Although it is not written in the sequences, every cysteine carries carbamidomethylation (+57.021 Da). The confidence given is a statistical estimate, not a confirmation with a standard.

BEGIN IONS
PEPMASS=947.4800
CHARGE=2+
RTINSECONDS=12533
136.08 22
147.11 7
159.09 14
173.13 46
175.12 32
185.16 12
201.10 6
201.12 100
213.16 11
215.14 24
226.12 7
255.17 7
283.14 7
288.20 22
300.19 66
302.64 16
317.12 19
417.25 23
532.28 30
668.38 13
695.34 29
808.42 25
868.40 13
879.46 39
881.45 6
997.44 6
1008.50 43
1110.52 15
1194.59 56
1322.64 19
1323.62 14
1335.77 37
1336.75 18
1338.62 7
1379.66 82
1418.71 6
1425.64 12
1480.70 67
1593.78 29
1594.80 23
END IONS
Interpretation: SLVLTGQWEALYDEIR as its M+1 isotope
Assignment confidence: 0.90
Modified residues: none | Calculated mass: 1891.9680 Da | Explained intensity: 74% | Protein match: Deoxyribose-phosphate aldolase (DERA, Q9Y315) | Protein's organism: Homo sapiens | Observed mass: 1892.945 Da (M+1 peak)
Labelled peaks: y1 (175.12), y2 (288.20), y3 (417.25), y5 (695.34), y6 (808.42), y7 (879.46), y8 (1008.50), y9 (1194.59), y10 (1322.64), y11 (1379.66), y12 (1480.70), y13 (1593.78), b2 (201.12), b3 (300.19), a2 (173.13), int(LV-CO) (185.16), int(LV) (213.16), int(LT) (215.14), immonium Y (136.08), immonium W (159.09)

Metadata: Organism: Homo sapiens. Sample details: strain: OVISE; material: cultured cells; genotype: ARID1A mutant with tet-inducible wild-type ARID1A; treatment: vehicle (DMSO); time: 96 h; medium: RPMI 1640 with 10% fetal calf serum. The proteins underwent trypsin digestion. The spectra were recorded with HCD fragmentation.